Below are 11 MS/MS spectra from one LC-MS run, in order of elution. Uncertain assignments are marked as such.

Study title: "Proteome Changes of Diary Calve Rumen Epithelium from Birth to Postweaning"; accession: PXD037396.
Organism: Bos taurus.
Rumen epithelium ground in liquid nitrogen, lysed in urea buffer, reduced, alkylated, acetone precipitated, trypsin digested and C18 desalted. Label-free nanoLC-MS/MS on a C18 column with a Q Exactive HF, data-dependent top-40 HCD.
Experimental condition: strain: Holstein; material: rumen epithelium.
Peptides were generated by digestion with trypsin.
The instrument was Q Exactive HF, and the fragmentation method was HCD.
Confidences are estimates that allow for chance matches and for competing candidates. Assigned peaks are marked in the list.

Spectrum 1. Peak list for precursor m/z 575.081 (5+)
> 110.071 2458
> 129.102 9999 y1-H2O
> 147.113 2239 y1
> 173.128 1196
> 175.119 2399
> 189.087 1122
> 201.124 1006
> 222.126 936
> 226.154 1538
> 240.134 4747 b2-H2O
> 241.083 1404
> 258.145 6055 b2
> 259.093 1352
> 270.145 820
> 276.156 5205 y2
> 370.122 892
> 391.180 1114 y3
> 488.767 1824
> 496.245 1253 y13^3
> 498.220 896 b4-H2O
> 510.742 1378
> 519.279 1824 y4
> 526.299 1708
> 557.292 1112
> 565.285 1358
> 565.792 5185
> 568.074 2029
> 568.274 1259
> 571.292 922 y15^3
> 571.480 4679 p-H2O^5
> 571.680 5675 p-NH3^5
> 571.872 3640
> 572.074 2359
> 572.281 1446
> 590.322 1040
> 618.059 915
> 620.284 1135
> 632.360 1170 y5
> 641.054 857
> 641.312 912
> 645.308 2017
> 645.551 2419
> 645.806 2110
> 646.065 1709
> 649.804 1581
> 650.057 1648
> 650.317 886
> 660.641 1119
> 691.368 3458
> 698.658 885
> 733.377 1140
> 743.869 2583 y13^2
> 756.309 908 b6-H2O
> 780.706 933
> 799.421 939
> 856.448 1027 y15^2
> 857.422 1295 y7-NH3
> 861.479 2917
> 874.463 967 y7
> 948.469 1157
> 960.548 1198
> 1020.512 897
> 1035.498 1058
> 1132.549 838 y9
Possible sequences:
1. EKEEEEEEKPKPGSIEENQLKDEK (very likely, 90%)
Calculated monoisotopic mass: 2870.3669 Da
Share of listed intensity explained: 43%
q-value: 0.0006

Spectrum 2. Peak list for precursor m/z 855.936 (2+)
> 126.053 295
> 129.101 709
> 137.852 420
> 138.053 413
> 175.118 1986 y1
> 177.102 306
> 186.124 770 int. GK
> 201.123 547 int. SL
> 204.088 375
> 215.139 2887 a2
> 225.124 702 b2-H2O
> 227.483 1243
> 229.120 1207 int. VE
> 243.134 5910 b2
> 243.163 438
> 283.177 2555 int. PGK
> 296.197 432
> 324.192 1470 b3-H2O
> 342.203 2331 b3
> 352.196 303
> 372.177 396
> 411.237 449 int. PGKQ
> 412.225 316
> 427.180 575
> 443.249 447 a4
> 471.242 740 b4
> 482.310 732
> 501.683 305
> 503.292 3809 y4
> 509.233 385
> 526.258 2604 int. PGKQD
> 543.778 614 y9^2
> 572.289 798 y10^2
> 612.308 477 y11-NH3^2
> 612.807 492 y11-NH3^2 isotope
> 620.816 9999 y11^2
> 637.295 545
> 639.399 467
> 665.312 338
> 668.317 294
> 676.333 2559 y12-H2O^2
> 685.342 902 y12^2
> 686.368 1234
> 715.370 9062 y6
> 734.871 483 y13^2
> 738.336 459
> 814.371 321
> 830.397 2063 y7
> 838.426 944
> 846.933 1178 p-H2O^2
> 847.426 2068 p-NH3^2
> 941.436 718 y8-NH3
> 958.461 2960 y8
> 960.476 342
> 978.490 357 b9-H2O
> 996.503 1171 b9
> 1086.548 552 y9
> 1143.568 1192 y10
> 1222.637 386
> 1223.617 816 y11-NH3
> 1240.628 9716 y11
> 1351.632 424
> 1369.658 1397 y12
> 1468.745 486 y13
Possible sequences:
1. ELVEPGKQDPDSLQR (near certain, 99%)
Calculated monoisotopic mass: 1709.8584 Da
Share of listed intensity explained: 85%
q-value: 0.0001

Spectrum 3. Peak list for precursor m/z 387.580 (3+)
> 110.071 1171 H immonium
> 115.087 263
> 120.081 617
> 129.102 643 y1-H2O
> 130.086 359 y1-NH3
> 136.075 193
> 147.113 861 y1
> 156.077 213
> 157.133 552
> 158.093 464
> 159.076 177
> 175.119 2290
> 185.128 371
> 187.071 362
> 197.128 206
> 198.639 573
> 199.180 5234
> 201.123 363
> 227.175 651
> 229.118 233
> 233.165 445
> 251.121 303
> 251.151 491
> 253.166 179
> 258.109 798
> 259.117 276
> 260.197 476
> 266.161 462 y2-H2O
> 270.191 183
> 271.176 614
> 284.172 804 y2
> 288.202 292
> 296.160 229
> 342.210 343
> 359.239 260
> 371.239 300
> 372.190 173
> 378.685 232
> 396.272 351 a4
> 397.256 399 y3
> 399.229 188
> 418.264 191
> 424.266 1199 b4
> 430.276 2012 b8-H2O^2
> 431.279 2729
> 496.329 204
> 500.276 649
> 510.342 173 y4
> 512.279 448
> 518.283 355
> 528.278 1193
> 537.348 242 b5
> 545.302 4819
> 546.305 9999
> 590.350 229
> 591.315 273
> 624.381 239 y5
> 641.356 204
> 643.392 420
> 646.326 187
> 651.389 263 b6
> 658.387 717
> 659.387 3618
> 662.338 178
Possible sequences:
1. ARPVINILHK (very likely, 90%)
Calculated monoisotopic mass: 1159.7190 Da
Share of listed intensity explained: 17%
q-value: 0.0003

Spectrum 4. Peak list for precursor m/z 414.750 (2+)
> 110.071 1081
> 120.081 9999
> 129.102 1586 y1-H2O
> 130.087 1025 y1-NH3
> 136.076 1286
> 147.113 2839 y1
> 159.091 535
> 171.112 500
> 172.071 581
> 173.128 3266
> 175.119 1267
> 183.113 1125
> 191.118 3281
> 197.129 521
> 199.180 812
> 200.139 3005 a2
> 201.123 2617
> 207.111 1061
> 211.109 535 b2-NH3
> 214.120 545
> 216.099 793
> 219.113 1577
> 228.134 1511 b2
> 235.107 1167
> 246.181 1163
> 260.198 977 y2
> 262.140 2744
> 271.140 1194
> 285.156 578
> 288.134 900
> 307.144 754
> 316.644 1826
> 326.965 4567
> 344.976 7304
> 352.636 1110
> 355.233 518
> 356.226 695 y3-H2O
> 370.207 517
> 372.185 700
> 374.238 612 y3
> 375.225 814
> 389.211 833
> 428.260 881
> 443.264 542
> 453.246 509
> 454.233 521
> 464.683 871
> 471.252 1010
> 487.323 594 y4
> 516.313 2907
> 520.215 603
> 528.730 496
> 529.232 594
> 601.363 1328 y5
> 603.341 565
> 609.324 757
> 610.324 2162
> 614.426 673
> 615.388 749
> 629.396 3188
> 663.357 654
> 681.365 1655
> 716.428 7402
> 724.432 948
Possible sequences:
1. NLNLNIK (very likely, 90%)
Calculated monoisotopic mass: 827.4865 Da
Share of listed intensity explained: 15%
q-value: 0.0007

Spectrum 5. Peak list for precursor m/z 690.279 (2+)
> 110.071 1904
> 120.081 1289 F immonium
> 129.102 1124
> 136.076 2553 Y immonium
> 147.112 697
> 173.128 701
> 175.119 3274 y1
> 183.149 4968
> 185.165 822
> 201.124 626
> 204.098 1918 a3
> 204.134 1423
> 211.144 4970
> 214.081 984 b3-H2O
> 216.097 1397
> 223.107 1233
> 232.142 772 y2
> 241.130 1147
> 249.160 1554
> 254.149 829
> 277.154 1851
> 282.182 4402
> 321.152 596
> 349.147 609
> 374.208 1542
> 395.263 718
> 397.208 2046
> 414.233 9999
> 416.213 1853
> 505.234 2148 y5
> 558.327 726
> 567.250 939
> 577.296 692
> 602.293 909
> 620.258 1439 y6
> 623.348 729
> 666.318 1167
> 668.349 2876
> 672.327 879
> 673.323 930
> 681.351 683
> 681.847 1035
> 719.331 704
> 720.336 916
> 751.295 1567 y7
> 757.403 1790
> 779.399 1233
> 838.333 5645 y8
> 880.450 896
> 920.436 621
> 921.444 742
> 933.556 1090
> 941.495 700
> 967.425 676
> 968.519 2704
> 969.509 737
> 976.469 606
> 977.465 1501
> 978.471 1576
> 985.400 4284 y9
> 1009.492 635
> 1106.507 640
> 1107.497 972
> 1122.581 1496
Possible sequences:
1. GSSYFSMDSGEGR (near certain, 99%)
Calculated monoisotopic mass: 1378.5459 Da
Share of listed intensity explained: 25%
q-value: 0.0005
Looks chimeric with: TRLEQEIATYR (2+, m/z 690.37): y5 623.348, y7 880.450, b8 941.495, y8 1009.492

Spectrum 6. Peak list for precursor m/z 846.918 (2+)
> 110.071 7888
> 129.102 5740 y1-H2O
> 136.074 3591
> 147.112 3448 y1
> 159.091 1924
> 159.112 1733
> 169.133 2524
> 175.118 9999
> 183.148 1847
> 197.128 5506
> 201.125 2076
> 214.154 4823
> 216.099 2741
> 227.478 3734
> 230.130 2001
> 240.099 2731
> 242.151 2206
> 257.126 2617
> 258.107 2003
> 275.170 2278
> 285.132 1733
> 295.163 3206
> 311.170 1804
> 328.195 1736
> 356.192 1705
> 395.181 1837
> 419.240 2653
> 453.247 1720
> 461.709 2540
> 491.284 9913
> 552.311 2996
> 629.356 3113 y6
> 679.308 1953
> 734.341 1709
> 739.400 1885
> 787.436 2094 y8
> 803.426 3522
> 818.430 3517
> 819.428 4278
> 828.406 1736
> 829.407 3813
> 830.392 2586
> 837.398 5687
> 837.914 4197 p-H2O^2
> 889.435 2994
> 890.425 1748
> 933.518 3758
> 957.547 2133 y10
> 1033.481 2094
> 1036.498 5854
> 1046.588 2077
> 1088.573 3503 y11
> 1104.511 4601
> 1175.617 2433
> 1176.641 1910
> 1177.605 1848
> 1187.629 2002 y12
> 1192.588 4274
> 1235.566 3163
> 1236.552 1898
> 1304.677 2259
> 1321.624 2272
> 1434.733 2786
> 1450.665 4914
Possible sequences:
1. TADM[Oxidation]AVMGLASPLNTGK (very likely, 90%)
Calculated monoisotopic mass: 1691.8222 Da
Share of listed intensity explained: 13%
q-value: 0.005
Looks chimeric with: QELEGVFSQEEQLR (2+, m/z 846.42): y1 175.118, b2 258.107, y7 889.435, b8 890.425, y8 1036.498, y10 1192.588, y11 1321.624

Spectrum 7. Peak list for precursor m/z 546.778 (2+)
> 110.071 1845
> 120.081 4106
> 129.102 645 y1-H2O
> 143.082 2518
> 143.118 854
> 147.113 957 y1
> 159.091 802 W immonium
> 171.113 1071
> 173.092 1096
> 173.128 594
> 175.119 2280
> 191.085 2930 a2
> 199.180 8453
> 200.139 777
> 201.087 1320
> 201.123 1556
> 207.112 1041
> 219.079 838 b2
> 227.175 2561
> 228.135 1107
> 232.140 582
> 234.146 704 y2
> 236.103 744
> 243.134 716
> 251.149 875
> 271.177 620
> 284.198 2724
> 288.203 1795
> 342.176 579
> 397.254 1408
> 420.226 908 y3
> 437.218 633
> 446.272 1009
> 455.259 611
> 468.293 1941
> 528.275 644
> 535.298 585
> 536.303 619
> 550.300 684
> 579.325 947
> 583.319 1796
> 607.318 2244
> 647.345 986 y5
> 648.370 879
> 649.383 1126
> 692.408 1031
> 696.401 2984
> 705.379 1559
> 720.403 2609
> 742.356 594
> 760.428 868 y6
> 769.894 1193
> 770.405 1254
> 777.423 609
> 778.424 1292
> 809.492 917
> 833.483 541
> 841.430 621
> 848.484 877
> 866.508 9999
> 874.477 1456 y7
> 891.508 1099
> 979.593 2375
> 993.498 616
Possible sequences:
1. SMNINLWSK (very likely, 90%)
Calculated monoisotopic mass: 1091.5434 Da
Share of listed intensity explained: 12%
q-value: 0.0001
Looks chimeric with: ILGLLDAHLK (2+, m/z 546.84): b2 227.175, b3 284.198, y3 397.254, y4 468.293, y5 583.319, y6 696.401, y7 809.492, b8 833.483, y8 866.508, y9 979.593

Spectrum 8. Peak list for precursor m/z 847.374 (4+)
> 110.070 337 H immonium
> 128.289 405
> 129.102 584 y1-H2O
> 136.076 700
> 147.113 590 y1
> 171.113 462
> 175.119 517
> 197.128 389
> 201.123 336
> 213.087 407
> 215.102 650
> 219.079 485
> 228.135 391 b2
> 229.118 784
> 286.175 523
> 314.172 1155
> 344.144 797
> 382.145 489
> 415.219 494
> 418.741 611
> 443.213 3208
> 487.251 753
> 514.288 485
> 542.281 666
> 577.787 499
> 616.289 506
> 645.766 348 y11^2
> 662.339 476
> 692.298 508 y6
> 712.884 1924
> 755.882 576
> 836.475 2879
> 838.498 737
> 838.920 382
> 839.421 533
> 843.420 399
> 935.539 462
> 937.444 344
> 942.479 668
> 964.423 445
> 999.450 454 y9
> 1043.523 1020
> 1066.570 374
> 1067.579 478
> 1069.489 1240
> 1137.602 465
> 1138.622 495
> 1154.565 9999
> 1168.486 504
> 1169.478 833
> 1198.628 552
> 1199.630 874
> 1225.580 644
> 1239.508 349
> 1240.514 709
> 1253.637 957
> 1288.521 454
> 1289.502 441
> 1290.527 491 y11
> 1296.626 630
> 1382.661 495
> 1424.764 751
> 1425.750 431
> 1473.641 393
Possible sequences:
1. INQTDTKPVQM[Oxidation]MNMEATFC[Carbamidomethyl]MGHIDGVNC[Carbamidomethyl]K (long shot, 25%)
2. INQTDTKPVQMM[Oxidation]NMEATFC[Carbamidomethyl]MGHIDGVNC[Carbamidomethyl]K (long shot, 20%)
3. INQTDTKPVQMMNM[Oxidation]EATFC[Carbamidomethyl]MGHIDGVNC[Carbamidomethyl]K (long shot, 15%)
These differ only in where the modification sits.

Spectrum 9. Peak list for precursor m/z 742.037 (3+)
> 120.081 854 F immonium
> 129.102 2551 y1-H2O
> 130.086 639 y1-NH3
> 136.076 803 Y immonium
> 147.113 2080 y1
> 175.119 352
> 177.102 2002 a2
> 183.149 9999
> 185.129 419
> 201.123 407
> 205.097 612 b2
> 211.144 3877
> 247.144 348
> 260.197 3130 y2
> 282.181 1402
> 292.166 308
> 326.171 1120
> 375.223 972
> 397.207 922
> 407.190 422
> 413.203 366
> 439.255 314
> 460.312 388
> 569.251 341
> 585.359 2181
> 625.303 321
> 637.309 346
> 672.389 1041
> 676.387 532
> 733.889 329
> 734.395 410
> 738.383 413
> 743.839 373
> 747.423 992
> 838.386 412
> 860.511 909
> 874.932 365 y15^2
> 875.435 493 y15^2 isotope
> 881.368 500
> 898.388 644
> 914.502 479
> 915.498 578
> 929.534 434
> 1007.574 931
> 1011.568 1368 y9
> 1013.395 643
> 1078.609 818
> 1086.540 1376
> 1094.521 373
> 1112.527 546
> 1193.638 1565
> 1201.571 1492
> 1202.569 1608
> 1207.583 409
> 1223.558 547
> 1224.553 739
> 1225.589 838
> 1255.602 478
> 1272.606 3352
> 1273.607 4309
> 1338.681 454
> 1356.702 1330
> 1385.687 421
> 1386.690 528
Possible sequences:
1. GFTGIDSDYEKPESPELVLK (very likely, 90%)
Calculated monoisotopic mass: 2223.0947 Da
Share of listed intensity explained: 21%
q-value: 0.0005

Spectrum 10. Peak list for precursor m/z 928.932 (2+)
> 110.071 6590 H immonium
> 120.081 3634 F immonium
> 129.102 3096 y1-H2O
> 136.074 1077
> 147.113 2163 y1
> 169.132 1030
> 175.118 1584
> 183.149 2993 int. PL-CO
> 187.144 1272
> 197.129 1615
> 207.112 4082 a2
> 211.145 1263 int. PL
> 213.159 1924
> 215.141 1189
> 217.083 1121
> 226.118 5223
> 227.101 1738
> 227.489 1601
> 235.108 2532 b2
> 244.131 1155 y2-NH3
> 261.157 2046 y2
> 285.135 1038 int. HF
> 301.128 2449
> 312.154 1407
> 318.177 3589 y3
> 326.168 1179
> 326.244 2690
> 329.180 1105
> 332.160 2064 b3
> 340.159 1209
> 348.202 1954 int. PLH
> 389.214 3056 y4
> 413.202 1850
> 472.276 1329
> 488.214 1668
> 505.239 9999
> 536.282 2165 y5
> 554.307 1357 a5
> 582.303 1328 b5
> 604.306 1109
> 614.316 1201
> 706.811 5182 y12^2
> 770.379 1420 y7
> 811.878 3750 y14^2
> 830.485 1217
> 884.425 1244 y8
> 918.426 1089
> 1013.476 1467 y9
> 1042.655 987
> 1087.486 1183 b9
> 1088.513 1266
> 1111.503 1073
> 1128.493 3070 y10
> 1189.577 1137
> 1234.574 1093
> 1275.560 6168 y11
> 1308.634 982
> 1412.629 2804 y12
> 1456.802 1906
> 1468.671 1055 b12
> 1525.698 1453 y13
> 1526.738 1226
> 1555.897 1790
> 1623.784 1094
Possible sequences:
1. SFPLHFDENSFFAGNK (near certain, 99%)
Calculated monoisotopic mass: 1855.8529 Da
Share of listed intensity explained: 55%
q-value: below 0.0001

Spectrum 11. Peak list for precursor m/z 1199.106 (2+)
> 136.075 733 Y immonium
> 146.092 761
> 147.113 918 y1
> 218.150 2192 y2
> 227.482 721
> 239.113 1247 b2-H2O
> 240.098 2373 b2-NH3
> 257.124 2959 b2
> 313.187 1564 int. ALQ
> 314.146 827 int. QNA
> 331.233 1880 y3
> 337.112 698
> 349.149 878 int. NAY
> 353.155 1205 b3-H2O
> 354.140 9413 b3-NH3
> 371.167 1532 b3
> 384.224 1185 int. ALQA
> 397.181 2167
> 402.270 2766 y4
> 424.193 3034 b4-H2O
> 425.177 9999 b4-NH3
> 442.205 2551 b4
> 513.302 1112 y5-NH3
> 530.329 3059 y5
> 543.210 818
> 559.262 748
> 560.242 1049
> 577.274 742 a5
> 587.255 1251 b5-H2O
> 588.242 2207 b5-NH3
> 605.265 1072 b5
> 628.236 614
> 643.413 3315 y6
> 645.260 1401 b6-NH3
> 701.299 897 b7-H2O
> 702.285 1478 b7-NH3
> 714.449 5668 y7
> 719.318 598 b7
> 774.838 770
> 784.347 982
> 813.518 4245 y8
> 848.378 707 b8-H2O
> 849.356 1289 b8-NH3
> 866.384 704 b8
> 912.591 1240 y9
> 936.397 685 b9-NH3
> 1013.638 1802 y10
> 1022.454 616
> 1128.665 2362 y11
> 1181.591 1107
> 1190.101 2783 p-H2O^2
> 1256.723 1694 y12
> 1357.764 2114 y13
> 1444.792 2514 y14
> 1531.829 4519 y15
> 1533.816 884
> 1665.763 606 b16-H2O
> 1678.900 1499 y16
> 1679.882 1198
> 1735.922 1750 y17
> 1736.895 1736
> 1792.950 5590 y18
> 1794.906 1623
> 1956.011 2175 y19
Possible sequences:
1. QQNAYGGFSSTQDTVVALQALAK (near certain, 99%)
Calculated monoisotopic mass: 2396.1972 Da
Share of listed intensity explained: 87%
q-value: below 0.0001